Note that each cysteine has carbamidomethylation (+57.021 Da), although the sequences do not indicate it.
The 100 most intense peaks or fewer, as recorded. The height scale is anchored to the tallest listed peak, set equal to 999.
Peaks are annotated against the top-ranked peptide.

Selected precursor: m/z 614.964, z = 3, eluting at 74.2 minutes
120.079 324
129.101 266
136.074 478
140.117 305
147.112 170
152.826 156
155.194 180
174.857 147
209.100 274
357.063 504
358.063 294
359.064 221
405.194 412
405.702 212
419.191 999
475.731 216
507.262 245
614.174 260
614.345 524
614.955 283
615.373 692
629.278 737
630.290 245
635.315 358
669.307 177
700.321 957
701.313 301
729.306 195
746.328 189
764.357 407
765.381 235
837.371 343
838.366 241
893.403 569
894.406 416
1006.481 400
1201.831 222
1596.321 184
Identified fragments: 120.079 imm(F), 209.100 internal-AH, 419.191 b7^2, 475.731 b8^2, 507.262 y5, 614.955 parent^3, 629.278 b5, 635.315 y6, 700.321 b6, 764.357 y7, 837.371 b7, 893.403 y8, 894.406 y8 13C, 1006.481 y9
Sequence: DRQ[+0.9840]LDAHLEEQFGAGR (85%)
Molecular formula: C77H119N25O28
Monoisotopic mass: 1841.8656 Da
Cleavages seen: 7 of 15
Stretches of unproven order: D1-D5, F12-R16

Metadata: Proteolysis: trypsin. Spectra were acquired by HCD fragmentation; the instrument was Orbitrap Exploris 480.